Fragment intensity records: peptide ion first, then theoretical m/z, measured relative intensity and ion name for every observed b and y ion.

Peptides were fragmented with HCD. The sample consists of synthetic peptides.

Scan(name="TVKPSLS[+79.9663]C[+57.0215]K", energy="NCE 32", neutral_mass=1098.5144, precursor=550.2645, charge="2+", masses=np.array([147.113, 201.123, 307.143, 329.218, 450.206, 771.311, 899.406]), heights=np.array([86.0, 98.0, 25.0, 15.0, 25.0, 100.0, 43.0]), annotation=["y1", "b2", "y2", "b3", "y7++", "y6", "y7"])

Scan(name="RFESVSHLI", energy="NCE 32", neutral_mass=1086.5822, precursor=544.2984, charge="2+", masses=np.array([132.102, 245.186, 353.680, 382.245, 422.209, 433.219, 469.277, 478.751, 520.251, 619.320, 706.352, 843.411]), heights=np.array([2.0, 12.0, 2.0, 4.0, 100.0, 3.0, 2.0, 25.0, 3.0, 17.0, 91.0, 47.0]), annotation=["y1", "y2", "b6++", "y3", "b7++", "b3", "y4", "b8++", "b4", "b5", "b6", "b7"])

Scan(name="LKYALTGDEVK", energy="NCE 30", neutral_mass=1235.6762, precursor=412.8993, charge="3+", masses=np.array([147.113, 242.186, 246.181, 324.664, 375.224, 405.250, 476.287, 490.251, 547.272, 562.303, 589.371, 648.320, 761.404, 832.441, 995.504]), heights=np.array([38.0, 9.0, 34.0, 10.0, 16.0, 7.0, 31.0, 23.0, 100.0, 7.0, 10.0, 68.0, 6.0, 6.0, 3.0]), annotation=["y1", "b2", "y2", "y6++", "y3", "b3", "b4", "y4", "y5", "y10++", "b5", "y6", "y7", "y8", "y9"])